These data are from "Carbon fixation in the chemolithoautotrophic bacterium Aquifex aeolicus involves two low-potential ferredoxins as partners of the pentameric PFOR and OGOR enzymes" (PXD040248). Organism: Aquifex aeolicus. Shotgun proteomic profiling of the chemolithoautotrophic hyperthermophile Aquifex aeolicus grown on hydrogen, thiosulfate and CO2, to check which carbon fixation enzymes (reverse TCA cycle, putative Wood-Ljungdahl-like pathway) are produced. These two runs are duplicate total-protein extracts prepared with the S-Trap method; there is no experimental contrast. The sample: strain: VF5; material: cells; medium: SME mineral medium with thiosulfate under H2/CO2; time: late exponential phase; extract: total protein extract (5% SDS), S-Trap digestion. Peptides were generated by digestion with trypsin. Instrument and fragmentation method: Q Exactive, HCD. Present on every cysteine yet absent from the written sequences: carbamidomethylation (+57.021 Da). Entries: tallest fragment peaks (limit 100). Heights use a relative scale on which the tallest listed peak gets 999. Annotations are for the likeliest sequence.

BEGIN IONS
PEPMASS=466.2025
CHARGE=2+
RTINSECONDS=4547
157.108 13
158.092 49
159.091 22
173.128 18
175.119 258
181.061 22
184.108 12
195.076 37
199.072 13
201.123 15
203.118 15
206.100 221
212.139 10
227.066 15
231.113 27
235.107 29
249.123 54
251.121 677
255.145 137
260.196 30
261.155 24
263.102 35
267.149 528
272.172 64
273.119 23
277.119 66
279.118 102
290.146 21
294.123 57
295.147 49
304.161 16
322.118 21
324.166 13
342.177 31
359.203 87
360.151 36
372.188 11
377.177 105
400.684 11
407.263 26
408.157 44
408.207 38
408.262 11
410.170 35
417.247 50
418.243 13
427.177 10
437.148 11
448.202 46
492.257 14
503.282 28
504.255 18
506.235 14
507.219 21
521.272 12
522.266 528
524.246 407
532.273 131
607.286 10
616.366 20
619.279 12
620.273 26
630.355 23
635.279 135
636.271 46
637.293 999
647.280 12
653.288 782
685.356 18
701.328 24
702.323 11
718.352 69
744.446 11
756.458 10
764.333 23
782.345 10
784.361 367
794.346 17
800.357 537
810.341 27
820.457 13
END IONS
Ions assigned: [(157.108, "y1-H2O"), (158.092, "y1-NH3"), (175.119, "y1"), (235.107, "internal FS"), (249.123, "internal FE-CO"), (251.121, "a2"), (273.119, "y2-NH3"), (277.119, "internal FE"), (279.118, "b2"), (290.146, "y2"), (360.151, "y3-NH3"), (377.177, "y3"), (400.684, "y6++"), (408.157, "b3"), (506.235, "y4-H2O"), (507.219, "y4-NH3"), (524.246, "y4"), (635.279, "y5-H2O"), (653.288, "y5"), (782.345, "y6-H2O"), (800.357, "y6")]
Proposed sequence: MFEFSDR
Estimated probability: 0.99
Runners-up: none found
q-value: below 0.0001; Source protein: LL-diaminopimelate aminotransferase (dapL, O66630); Location: 1-7; Protein's organism: Aquifex aeolicus; Neutral mass: 930.390 Da
Another precursor seems to contribute: FFDYSPR (2+), giving y2 272.172, b2 295.147, y3 359.203, b3 410.170, y4 522.266, y5 637.293, y6 784.361